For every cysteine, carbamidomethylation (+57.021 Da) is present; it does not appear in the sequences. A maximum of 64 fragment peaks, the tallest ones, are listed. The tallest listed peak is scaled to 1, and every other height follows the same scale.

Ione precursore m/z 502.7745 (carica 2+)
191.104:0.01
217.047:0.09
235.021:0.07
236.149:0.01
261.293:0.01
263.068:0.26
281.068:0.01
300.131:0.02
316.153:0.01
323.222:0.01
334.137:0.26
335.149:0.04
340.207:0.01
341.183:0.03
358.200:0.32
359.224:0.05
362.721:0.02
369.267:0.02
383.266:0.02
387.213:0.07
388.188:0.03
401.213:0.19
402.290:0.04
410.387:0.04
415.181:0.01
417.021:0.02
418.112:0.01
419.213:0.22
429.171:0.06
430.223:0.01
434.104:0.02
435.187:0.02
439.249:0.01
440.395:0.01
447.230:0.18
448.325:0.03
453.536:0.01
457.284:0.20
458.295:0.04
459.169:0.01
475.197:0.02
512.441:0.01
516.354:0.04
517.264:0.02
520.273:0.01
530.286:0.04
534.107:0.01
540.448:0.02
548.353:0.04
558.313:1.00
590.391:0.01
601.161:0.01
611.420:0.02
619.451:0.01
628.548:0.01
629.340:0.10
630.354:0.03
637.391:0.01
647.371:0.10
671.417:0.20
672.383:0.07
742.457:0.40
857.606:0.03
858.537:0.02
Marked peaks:
- y4+, 457.284
- y6+ +IT, 671.417
- y7+ +A, 742.457
- b3+ +FDA, 334.137
- b4+ +I, 447.230
- y3-H2O+, 340.207
- y3-NH3+, 341.183
- y7-H2O++, 362.721
- b6-H2O+, 629.340
- internal DAIT, 401.213
- y4+ 13C, 458.295
- b6-H2O+ 13C, 630.354
Best candidate: FDAITVPNK (99%)
Modified residues: none; Chemical formula: C46H73N11O14; Precursor error: +0.6 ppm; Bond coverage: 4 of 8; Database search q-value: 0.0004; Organism: Mesomycoplasma hyopneumoniae; Precursor neutral mass: 1003.534 Da; Stretches of unproven order: F1-D2, V6-K9

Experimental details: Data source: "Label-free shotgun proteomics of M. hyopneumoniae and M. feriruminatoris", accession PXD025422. The study covers Mesomycoplasma hyopneumoniae 232 and Mycoplasma feriruminatoris. The sample: strain: 232; material: cells; medium: Hayflick medium without glucose with 0.5% sodium pyruvate; time: 48 h growth. The digesting enzyme was trypsin. Acquisition: CID on LTQ Orbitrap Velos.